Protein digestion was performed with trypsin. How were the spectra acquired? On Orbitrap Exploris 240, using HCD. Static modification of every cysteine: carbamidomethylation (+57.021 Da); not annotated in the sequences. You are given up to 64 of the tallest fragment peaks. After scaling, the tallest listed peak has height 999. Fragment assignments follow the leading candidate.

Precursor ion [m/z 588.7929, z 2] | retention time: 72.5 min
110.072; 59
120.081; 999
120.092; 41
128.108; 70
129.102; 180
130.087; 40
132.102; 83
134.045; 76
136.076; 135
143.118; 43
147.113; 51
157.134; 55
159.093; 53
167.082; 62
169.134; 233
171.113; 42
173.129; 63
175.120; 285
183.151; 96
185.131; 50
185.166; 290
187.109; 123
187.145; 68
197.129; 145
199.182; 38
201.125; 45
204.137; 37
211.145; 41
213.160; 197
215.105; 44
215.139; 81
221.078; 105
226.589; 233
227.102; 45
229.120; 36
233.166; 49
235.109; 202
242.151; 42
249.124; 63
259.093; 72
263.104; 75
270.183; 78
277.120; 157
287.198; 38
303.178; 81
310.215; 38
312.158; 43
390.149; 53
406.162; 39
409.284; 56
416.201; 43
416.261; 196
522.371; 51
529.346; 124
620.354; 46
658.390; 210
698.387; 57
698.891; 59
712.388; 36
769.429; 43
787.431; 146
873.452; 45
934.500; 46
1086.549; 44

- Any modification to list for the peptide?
  Yes, it carries cyclisation to pyroglutamate on the N-terminus.

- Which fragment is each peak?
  {"imm. F": 120.081, "y1": 175.120, "y2": 303.178, "b3": 390.149, "FEE internal": 406.162, "y3": 416.261, "y4": 529.346, "y5": 658.390, "y6": 787.431, "y7": 934.500}

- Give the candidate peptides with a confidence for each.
  (pyro)-QMFEEILQR
Confidence: 99%

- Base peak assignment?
  m/z 120.081 is identified as imm. F, representing the immonium ion of phenylalanine.

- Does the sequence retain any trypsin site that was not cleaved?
  The peptide contains none.